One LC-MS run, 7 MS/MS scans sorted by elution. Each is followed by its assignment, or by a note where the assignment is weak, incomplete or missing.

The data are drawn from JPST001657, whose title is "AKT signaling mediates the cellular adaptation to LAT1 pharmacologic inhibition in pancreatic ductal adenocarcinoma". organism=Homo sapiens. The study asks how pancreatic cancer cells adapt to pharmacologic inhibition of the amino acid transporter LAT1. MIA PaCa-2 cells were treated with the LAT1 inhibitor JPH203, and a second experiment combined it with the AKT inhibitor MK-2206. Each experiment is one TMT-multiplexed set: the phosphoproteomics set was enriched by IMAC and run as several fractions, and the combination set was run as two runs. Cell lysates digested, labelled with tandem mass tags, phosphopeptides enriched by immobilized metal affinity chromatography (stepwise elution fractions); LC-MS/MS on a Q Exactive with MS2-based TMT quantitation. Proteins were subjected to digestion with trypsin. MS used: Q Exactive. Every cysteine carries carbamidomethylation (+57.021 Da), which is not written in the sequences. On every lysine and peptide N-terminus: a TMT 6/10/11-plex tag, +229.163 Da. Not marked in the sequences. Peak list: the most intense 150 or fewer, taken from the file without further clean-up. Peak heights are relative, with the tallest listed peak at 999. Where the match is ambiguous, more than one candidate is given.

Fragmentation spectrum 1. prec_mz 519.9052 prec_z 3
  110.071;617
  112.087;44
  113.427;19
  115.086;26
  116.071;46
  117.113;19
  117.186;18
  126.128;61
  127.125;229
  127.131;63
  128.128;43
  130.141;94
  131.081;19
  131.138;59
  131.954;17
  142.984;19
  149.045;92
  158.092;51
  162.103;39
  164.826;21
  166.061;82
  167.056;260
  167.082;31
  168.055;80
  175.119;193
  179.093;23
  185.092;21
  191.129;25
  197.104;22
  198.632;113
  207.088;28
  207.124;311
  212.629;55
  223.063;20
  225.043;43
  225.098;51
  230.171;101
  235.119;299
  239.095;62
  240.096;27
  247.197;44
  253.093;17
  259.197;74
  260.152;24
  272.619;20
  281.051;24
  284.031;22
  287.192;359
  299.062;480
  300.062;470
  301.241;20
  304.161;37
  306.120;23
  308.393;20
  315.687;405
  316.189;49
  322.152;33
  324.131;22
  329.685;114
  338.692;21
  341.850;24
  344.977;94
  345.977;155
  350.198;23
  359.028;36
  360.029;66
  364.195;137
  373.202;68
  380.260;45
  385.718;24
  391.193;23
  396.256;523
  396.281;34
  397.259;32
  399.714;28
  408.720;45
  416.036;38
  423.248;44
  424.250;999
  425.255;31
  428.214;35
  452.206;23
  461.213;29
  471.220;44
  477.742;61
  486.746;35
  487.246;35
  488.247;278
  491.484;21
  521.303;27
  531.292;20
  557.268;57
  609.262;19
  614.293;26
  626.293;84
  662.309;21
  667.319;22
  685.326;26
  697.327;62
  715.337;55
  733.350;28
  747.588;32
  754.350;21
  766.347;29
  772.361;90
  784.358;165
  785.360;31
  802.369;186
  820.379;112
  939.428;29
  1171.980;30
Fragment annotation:
175.119	y1+
304.161	y2+
391.193	y3+
488.247	y4+
662.309	y6+
733.350	y7+
287.192	b1+
424.250	b2+
212.629	b2++
329.685	b4++
158.092	y1-NH3+
471.220	y4-NH3+
557.268	y5-H2O+
715.337	y7-H2O+
802.369	y8-H3PO4+
939.428	y9-H3PO4+
364.195	b5-H3PO4++
399.714	b6-H3PO4++
486.746	b8-H3PO4++
259.197	a1+
396.256	a2+
167.082	internal SP-H2O
185.092	internal SP
207.124	internal HP-CO
235.119	internal HP
110.071	H immonium
112.087	R-NH3 immonium
230.171	intact tag
126.128	reporter ion
127.125	reporter ion
127.131	reporter ion
128.128	reporter ion
130.141	reporter ion
131.138	reporter ion
397.259	a2+ isotope
425.255	b2+ isotope
487.246	b8-H3PO4++ isotope
Top hit: GHPHS(ph)ASSPSER (confidence 85%); GHPHSASS(ph)PSER (confidence 10%)
Same sequence; the site is what is uncertain.
Monoisotopic mass: 1556.6936 Da; Matched intensity: 54%; Backbone bonds with an ion: 9 of 11; Protein's organism: Homo sapiens; Observed mass: 1556.694 Da

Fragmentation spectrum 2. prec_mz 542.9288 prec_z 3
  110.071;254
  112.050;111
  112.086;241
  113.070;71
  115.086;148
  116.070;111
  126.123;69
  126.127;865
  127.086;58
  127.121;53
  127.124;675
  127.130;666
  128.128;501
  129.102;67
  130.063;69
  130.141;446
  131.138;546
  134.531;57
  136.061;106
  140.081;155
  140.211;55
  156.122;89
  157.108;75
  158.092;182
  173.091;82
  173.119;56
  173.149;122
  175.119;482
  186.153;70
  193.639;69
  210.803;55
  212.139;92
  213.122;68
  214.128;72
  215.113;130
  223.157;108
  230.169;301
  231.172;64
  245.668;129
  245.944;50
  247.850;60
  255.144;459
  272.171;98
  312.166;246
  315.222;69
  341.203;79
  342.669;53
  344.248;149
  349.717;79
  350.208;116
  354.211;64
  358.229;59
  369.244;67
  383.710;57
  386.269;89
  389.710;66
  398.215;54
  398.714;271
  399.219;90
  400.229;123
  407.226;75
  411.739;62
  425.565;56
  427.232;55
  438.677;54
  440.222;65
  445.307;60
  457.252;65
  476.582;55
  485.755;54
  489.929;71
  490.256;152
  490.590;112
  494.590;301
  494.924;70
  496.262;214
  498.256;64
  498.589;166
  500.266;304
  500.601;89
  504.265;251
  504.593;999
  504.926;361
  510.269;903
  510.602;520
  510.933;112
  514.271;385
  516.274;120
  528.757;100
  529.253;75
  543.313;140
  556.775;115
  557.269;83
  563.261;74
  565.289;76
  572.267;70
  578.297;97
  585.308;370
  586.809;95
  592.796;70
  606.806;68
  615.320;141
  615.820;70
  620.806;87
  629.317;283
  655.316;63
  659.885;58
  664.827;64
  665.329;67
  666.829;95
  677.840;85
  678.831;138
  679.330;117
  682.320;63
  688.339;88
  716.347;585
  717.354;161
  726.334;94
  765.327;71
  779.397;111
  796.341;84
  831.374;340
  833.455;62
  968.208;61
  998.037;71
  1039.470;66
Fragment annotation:
175.119	y1+
272.171	y2+
400.229	y4+
457.252	y5+
514.271	y6+
585.308	y7+
716.347	y8+
831.374	y9+
386.269	b1+
193.639	b1++
157.108	y1-H2O+
158.092	y1-NH3+
255.144	y2-NH3+
312.166	y3-NH3+
440.222	y5-NH3+
528.757	y11-H2O++
572.267	y12-H3PO4++
349.717	b4-H3PO4++
407.226	b5-H3PO4++
565.289	b9-H3PO4++
629.317	b11-H3PO4++
677.840	b12-H3PO4++
510.269	precursor-H3PO4+++
112.086	R-NH3 immonium
230.169	intact tag
126.123	reporter ion
126.127	reporter ion
127.121	reporter ion
127.124	reporter ion
127.130	reporter ion
128.128	reporter ion
130.141	reporter ion
131.138	reporter ion
231.172	intact tag isotope
510.602	precursor-H3PO4+++ isotope
510.933	precursor-H3PO4+++ 2nd isotope
529.253	y11-H2O++ isotope
717.354	y8+ isotope
Top hit: RS(ph)SRDMAGGAGPR (confidence 55%); RSS(ph)RDMAGGAGPR (confidence 40%)
Same sequence; the site is what is uncertain.
Protein's organism: Homo sapiens; Observed mass: 1625.765 Da

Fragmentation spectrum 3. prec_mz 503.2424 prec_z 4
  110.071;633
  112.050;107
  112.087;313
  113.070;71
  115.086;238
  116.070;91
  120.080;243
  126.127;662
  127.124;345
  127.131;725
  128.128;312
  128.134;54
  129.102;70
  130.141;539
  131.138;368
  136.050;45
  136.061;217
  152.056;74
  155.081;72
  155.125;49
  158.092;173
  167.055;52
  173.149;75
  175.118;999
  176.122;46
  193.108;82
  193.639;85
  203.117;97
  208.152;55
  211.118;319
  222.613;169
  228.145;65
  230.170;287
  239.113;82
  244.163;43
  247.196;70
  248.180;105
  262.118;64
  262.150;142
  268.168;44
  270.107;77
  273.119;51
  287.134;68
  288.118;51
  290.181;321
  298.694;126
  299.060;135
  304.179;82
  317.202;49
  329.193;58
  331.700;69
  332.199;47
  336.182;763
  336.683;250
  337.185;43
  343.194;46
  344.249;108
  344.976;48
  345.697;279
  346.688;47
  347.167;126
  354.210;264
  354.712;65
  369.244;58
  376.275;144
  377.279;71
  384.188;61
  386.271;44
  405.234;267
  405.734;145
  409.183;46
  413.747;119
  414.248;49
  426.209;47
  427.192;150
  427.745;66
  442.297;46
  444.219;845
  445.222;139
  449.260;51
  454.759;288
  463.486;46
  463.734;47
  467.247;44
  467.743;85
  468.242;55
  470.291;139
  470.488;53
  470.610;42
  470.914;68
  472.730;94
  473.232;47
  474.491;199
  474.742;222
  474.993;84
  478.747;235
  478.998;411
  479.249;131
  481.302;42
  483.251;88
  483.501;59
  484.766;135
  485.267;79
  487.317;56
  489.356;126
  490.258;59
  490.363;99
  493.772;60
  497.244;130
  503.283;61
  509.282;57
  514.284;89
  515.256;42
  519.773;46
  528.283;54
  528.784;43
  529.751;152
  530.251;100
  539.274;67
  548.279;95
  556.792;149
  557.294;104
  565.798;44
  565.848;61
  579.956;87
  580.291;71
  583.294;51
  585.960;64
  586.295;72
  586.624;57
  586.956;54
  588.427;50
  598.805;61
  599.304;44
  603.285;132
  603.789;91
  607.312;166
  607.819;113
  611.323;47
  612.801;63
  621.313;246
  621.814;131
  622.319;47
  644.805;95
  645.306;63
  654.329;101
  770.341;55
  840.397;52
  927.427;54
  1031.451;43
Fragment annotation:
175.118	y1+
347.167	y3+
444.219	y4+
222.613	y4++
336.182	y6++
472.730	y9++
529.751	y10++
603.285	y11++
386.271	b1+
193.639	b1++
487.317	b2+
244.163	b2++
158.092	y1-NH3+
273.119	y2-NH3+
426.209	y4-H2O+
427.192	y4-NH3+
583.294	y5-NH3+
654.329	y6-NH3+
840.397	y8-NH3+
927.427	y9-NH3+
644.805	y12-H3PO4++
470.291	b2-NH3+
304.179	b3-NH3++
354.210	b4-H3PO4++
427.745	b5-H3PO4++
484.766	b6-H3PO4++
528.283	b7-H3PO4++
556.792	b8-H3PO4++
621.313	b9-H3PO4++
478.747	precursor-H3PO4++++
155.081	internal PG
211.118	internal TH-CO
228.145	internal AR
239.113	internal TH
262.118	internal FN
270.107	internal PGD
110.071	H immonium
112.087	R-NH3 immonium
120.080	F immonium
230.170	intact tag
126.127	reporter ion
127.124	reporter ion
127.131	reporter ion
128.128	reporter ion
128.134	reporter ion
130.141	reporter ion
131.138	reporter ion
176.122	y1+ isotope
336.683	y6++ isotope
337.185	y6++ 2nd isotope
354.712	b4-H3PO4++ isotope
445.222	y4+ isotope
473.232	y9++ isotope
478.998	precursor-H3PO4++++ isotope
479.249	precursor-H3PO4++++ 2nd isotope
485.267	b6-H3PO4++ isotope
528.784	b7-H3PO4++ isotope
530.251	y10++ isotope
557.294	b8-H3PO4++ isotope
603.789	y11++ isotope
621.814	b9-H3PO4++ isotope
622.319	b9-H3PO4++ 2nd isotope
645.306	y12-H3PO4++ isotope
Top hit: RTHT(ph)FNSGEARPGDR (confidence 98%)
Monoisotopic mass: 2008.9431 Da; Matched intensity: 62%; Backbone bonds with an ion: 9 of 14; Protein's organism: Homo sapiens; Observed mass: 2008.940 Da

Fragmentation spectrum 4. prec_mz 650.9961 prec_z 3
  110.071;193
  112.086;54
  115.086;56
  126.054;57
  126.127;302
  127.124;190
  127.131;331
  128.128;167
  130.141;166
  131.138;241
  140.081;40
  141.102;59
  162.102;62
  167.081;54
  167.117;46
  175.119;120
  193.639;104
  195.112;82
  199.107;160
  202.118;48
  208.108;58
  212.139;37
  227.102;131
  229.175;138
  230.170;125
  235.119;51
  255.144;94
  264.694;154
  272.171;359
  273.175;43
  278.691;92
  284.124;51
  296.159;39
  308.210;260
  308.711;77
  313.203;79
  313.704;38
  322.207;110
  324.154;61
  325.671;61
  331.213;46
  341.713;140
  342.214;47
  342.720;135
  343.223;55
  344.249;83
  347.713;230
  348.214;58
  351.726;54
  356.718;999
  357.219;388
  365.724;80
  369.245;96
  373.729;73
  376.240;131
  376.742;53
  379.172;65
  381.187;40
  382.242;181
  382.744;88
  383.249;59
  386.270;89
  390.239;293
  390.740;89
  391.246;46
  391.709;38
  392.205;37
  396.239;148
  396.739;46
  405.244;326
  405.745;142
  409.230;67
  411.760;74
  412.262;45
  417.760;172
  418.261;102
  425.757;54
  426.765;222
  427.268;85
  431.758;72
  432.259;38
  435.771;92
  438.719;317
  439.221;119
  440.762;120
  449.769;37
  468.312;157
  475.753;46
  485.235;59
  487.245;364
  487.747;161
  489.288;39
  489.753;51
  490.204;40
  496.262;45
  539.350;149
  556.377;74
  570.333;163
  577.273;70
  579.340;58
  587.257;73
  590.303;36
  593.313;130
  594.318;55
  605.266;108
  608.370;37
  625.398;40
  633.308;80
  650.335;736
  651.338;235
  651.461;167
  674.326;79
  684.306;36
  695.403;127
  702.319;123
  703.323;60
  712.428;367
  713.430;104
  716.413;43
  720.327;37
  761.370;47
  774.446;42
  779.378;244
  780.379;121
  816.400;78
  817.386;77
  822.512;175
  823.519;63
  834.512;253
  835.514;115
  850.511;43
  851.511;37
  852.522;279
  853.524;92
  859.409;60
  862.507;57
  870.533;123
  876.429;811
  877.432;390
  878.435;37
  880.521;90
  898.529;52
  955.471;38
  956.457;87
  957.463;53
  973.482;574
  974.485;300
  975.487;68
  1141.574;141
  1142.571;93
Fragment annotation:
175.119	y1+
272.171	y2+
409.230	y3+
496.262	y4+
593.313	y5+
325.671	y6++
779.378	y7+
876.429	y8+
438.719	y8++
973.482	y9+
487.245	y9++
1141.574	y11+
386.270	b1+
193.639	b1++
556.377	b3+
278.691	b3++
322.207	b4++
489.753	b7++
255.144	y2-NH3+
392.205	y3-NH3+
633.308	y6-NH3+
761.370	y7-H2O+
381.187	y7-H2O++
859.409	y8-NH3+
955.471	y9-H2O+
956.457	y9-NH3+
468.312	b2-NH3+
539.350	b3-NH3+
625.398	b4-H2O+
313.203	b4-H2O++
712.428	b5-H3PO4+
356.718	b5-H3PO4++
405.244	b6-H3PO4++
880.521	b7-H3PO4+
440.762	b7-H3PO4++
489.288	b8-H3PO4++
167.117	internal PP-CO
195.112	internal PP
199.107	internal PE-CO
227.102	internal PE
235.119	internal HP
284.124	internal PEG
324.154	internal PPE
379.172	internal GPSH
605.266	internal PEGPSH
110.071	H immonium
112.086	R-NH3 immonium
230.170	intact tag
126.127	reporter ion
127.124	reporter ion
127.131	reporter ion
128.128	reporter ion
130.141	reporter ion
131.138	reporter ion
273.175	y2+ isotope
313.704	b4-H2O++ isotope
357.219	b5-H3PO4++ isotope
405.745	b6-H3PO4++ isotope
439.221	y8++ isotope
487.747	y9++ isotope
594.318	y5+ isotope
713.430	b5-H3PO4+ isotope
780.379	y7+ isotope
877.432	y8+ isotope
878.435	y8+ 2nd isotope
957.463	y9-NH3+ isotope
974.485	y9+ isotope
975.487	y9+ 2nd isotope
1142.571	y11+ isotope
Top hit: RVASS(ph)PAPPEGPSHPR (confidence 90%); RVAS(ph)SPAPPEGPSHPR (confidence 5%)
Same sequence; the site is what is uncertain.
Monoisotopic mass: 1949.9676 Da; Matched intensity: 58%; Backbone bonds with an ion: 13 of 15; Protein's organism: Homo sapiens; Observed mass: 1949.966 Da

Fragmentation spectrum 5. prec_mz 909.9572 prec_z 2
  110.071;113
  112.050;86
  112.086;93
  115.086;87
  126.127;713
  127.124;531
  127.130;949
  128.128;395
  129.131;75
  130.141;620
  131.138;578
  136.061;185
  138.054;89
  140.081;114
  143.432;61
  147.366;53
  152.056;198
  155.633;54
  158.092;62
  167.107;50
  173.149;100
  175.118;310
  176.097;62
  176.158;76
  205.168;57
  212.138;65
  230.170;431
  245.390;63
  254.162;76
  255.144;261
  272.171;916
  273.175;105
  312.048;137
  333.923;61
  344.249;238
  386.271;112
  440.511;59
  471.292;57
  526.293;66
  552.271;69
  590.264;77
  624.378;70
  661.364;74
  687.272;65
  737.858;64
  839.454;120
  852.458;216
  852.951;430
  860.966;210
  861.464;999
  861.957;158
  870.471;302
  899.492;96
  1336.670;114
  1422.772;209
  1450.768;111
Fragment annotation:
175.118	y1+
272.171	y2+
899.492	y8+
386.271	b1+
624.378	b3+
158.092	y1-NH3+
254.162	y2-H2O+
255.144	y2-NH3+
860.966	precursor-H3PO4++
110.071	H immonium
112.086	R-NH3 immonium
230.170	intact tag
126.127	reporter ion
127.124	reporter ion
127.130	reporter ion
128.128	reporter ion
129.131	reporter ion
130.141	reporter ion
131.138	reporter ion
273.175	y2+ isotope
Top hit: RTHS(ph)EGSLLQEPR (confidence 80%); RT(ph)HSEGSLLQEPR (confidence 5%); RTHSEGS(ph)LLQEPR (confidence 5%)
Same sequence; the site is what is uncertain.
Protein's organism: Homo sapiens; Observed mass: 1817.900 Da

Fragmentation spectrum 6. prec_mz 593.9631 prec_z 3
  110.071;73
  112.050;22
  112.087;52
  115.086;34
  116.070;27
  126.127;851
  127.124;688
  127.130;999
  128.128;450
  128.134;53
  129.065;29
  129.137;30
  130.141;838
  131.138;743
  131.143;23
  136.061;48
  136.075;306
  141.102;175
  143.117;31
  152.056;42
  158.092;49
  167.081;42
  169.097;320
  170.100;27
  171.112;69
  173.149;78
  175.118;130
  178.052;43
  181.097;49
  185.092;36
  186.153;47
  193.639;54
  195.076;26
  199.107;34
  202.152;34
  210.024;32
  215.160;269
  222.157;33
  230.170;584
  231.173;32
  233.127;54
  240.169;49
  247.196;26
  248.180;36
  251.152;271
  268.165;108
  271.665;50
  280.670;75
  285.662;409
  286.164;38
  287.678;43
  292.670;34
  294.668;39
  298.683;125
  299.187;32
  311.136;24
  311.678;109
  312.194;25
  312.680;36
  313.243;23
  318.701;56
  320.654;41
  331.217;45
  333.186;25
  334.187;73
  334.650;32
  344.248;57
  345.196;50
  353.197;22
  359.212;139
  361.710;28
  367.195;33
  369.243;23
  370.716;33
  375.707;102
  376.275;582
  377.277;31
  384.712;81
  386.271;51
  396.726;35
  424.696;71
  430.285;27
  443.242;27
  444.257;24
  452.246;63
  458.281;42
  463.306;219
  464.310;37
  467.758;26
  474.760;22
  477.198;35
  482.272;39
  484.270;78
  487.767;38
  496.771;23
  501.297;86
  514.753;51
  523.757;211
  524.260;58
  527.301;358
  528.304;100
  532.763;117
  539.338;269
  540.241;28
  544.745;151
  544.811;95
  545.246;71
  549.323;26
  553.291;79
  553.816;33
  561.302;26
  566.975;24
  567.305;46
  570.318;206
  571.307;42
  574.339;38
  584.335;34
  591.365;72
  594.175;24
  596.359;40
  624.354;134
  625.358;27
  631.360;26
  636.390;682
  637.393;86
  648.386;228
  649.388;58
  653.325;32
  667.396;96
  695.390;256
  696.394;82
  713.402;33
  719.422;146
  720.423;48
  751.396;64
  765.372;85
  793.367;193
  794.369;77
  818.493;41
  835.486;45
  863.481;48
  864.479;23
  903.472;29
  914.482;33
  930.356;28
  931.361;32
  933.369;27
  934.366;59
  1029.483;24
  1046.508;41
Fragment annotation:
376.275	y1+
539.338	y2+
636.390	y3+
318.701	y3++
914.482	y5+
386.271	b1+
193.639	b1++
501.297	b2+
251.152	b2++
334.650	b3++
484.270	b2-NH3+
570.318	b3-H3PO4+
285.662	b3-H3PO4++
334.187	b4-H3PO4++
384.712	b5-H3PO4++
424.696	b5-H2O++
1046.508	b7-H3PO4+
523.757	b7-H3PO4++
561.302	precursor-H3PO4+++
477.198	internal PTYD
112.087	R-NH3 immonium
136.075	Y immonium
230.170	intact tag
126.127	reporter ion
127.124	reporter ion
127.130	reporter ion
128.128	reporter ion
128.134	reporter ion
129.137	reporter ion
130.141	reporter ion
131.138	reporter ion
131.143	reporter ion
231.173	intact tag isotope
286.164	b3-H3PO4++ isotope
377.277	y1+ isotope
524.260	b7-H3PO4++ isotope
637.393	y3+ isotope
Top hit: RDS(ph)PTYDPYK (confidence 98%)
Monoisotopic mass: 1778.8646 Da; Matched intensity: 56%; Backbone bonds with an ion: 7 of 9; Protein's organism: Homo sapiens; Observed mass: 1778.867 Da

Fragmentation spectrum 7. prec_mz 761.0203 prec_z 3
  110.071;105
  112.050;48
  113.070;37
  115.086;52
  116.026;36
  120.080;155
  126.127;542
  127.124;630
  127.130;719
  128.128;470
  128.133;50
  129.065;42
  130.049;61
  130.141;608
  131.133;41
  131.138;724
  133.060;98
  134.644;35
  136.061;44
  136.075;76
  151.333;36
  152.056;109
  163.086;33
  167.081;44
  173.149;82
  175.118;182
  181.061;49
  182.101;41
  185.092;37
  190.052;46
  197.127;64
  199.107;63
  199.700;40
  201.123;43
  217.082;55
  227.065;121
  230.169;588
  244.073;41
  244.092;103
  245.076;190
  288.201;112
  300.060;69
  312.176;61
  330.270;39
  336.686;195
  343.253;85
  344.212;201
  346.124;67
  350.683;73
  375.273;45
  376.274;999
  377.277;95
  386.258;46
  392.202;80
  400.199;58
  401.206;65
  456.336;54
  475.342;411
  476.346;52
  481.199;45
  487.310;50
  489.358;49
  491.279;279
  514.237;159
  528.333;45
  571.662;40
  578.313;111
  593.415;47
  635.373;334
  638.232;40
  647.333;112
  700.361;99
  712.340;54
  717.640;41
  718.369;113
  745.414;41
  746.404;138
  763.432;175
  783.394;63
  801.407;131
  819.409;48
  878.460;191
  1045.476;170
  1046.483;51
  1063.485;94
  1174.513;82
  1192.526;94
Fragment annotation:
376.274	y1+
475.342	y2+
635.373	y3+
763.432	y4+
878.460	y5+
344.212	b1+
491.279	b2+
578.313	b3+
746.404	y4-NH3+
647.333	b4-H3PO4+
718.369	b5-H3PO4+
819.409	b6-H3PO4+
1063.485	b8-H3PO4+
1192.526	b9-H3PO4+
217.082	internal ED-CO
227.065	internal ED-H2O
244.092	internal DQ
245.076	internal ED
346.124	internal TED
120.080	F immonium
230.169	intact tag
126.127	reporter ion
127.124	reporter ion
127.130	reporter ion
128.128	reporter ion
128.133	reporter ion
130.141	reporter ion
131.133	reporter ion
131.138	reporter ion
377.277	y1+ isotope
476.346	y2+ isotope
Top hit: NFSS(ph)ATEDEIDQCVK (confidence 80%); NFSSAT(ph)EDEIDQCVK (confidence 15%)
Same sequence; the site is what is uncertain.
Protein's organism: Homo sapiens; Observed mass: 2280.039 Da